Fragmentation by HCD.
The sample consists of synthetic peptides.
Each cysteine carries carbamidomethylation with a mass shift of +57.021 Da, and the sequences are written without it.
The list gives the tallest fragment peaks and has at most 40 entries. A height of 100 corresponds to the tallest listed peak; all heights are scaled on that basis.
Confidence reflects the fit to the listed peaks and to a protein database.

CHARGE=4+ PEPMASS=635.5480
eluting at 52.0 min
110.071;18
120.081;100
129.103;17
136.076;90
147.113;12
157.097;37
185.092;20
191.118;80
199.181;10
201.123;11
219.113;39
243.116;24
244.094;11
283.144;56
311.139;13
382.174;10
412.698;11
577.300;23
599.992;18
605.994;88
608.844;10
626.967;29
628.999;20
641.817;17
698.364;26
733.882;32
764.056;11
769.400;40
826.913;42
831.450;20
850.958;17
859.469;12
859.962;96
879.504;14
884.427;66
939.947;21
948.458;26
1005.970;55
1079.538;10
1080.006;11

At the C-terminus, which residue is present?
Residue: arginine (R).

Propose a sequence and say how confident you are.
AFYFDQDDAALEHFDRYFLR (99%)

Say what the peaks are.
{"imm. H": 110.07, "imm. F": 120.08, "imm. Y": 136.08, "a2": 191.12, "b2": 219.11, "internal DQ": 244.09, "internal FY-CO": 283.14, "internal FY": 311.14, "b3": 382.17, "y8^2": 577.30, "y9^2": 641.82, "y10^2": 698.36, "y11^2": 733.88, "y12^2": 769.40, "y13^2": 826.91, "y14^2": 884.43, "y15-NH3^2": 939.95, "y15^2": 948.46, "y16^2": 1005.97}

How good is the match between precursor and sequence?
m/z calculated: 635.5474. Resulting error: +1.0 ppm.